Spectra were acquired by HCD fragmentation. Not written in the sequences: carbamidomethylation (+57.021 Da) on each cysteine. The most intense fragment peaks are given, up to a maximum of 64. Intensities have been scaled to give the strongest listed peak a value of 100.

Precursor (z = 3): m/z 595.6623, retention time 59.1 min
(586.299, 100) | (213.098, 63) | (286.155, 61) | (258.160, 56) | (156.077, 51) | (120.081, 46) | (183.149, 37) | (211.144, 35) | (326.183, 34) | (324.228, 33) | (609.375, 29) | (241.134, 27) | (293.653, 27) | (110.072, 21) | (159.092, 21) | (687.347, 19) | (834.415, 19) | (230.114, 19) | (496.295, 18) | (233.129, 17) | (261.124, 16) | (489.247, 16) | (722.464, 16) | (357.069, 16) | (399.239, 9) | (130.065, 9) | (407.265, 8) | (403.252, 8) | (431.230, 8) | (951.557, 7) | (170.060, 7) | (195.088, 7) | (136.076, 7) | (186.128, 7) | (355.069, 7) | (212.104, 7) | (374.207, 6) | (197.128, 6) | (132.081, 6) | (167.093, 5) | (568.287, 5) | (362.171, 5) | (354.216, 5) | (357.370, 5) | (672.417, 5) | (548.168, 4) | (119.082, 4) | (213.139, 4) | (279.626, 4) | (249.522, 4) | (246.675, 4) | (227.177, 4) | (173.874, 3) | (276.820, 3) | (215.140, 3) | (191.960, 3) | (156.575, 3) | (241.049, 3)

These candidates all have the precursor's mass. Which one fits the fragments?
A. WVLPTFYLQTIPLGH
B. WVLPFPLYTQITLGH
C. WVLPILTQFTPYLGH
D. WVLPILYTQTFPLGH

C, i.e. WVLPILTQFTPYLGH. Matched ions (b and y): 6 for A, 6 for B, 13 for C and 8 for D.

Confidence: 0.99
Fragment assignments: 156.077 [y1], 213.098 [y2], 326.183 [y3], 489.247 [y4], 586.299 [y5], 293.653 [y5^2+], 687.347 [y6], 834.415 [y7], 286.155 [b2], 399.239 [b3], 496.295 [b4], 609.375 [b5], 722.464 [b6], 195.088 [y2-H2O], 258.160 [a2], 183.149 [internal LP-CO], 197.128 [internal LT-H2O], 211.144 [internal LP], 212.104 [internal TQ-H2O], 215.140 [internal LT], 227.177 [internal IL], 230.114 [internal TQ], 233.129 [internal PY-CO], 261.124 [internal PY], 324.228 [internal LPI], 362.171 [internal TPY], 374.207 [internal PYL], 431.230 [internal PYLG], 110.072 [H immonium], 120.081 [F immonium], 136.076 [Y immonium], 159.092 [W immonium]